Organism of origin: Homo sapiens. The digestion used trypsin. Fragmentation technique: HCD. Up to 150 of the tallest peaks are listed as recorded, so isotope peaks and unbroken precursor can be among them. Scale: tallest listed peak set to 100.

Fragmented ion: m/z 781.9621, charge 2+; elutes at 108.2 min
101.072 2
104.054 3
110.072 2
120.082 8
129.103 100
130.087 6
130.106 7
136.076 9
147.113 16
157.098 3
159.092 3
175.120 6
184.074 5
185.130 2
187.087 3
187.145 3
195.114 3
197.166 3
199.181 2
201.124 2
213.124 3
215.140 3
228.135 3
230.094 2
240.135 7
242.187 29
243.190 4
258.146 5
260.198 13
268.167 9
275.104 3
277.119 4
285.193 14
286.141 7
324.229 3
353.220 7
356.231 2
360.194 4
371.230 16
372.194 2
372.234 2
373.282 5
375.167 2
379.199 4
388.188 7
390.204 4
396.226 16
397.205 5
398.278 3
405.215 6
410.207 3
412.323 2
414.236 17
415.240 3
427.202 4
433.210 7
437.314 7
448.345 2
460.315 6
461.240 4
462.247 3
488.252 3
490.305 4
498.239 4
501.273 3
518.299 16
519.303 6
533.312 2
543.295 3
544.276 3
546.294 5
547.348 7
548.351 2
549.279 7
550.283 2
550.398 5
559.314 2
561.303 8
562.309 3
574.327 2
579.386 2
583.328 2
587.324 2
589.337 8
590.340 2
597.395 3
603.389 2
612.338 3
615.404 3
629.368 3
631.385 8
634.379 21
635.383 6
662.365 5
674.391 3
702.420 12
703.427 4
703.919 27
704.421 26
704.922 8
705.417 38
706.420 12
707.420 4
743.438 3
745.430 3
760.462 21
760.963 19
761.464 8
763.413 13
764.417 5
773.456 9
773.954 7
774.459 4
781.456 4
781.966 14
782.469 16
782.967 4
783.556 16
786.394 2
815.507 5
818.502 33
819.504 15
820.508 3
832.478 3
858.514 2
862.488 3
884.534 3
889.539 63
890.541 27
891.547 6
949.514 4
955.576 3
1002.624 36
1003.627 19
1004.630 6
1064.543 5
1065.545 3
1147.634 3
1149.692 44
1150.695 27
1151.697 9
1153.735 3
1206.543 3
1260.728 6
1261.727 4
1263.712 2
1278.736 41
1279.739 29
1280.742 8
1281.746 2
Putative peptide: [Carbamyl]-LKEFLALASSSLLK
Assignment confidence: 0.99
Mods: carbamylation on the N-terminus | Calculated mass: 1561.9079 Da | Error: +1.1 ppm | Matched intensity: 71% | From protein: Nck-associated protein 1 (NCKAP1, Q9Y2A7) | Species: Homo sapiens | Measured neutral mass: 1561.910 Da
Assigned peaks:
- 129.103: a1
- 889.539: y9
- 1149.692: y11
- 1278.736: y12
- 705.417: y7
- 1002.624: y10
- 818.502: y8
- 242.187: y2-H2O
- 1279.739: y12+i
- 703.919: y13²⁺
- 890.541: y9+i
- 1150.695: y11+i
- 704.421: y13²⁺+i
- 634.379: y6
- 1003.627: y10+i
- 414.236: b3
- 147.113: y1
- 782.469: precursor²⁺+i
- 518.299: int(KEFL)
- 396.226: b3-H2O
- 819.504: y8+i
- 781.966: precursor²⁺
- 285.193: b2
- 260.198: y2
- 706.420: y7+i
- 268.167: b2-NH3
- 1151.697: y11+2i
- 773.456: precursor-NH3²⁺
- 120.082: F immonium
- 1280.742: y12+2i
- 704.922: y13²⁺+2i
- 561.303: b4
- 240.135: int(KE-H2O)
- 547.348: y5
- 773.954: precursor-NH3²⁺+i
- 130.106: a1+i
- 891.547: y9+2i
- 1260.728: y12-H2O
- 1004.630: y10+2i
- 635.383: y6+i
- 130.087: y1-NH3
- 519.303: int(KEFL)+i
- 405.215: int(KEF)
- 460.315: y4
- 397.205: b3-NH3
- 258.146: int(KE)
- 373.282: y3
- 782.967: precursor²⁺+2i
- 390.204: int(EFL)
- 774.459: precursor-NH3²⁺+2i
- 243.190: y2-H2O+i
- 1261.727: y12-H2O+i
- 277.119: int(EF)
- 707.420: y7+2i
- 461.240: int(EFLA)
- 674.391: b5
- 820.508: y8+2i
- 745.430: b6
- 544.276: b4-NH3
- 415.240: b3+i
- 157.098: b1
- 562.309: b4+i
- 543.295: b4-H2O
- 201.124: int(SL)
- 533.312: a4
- 372.194: int(EFL-H2O)
- 548.351: y5+i
- 1281.746: y12+3i
- 858.514: b7
- 185.130: int(LA)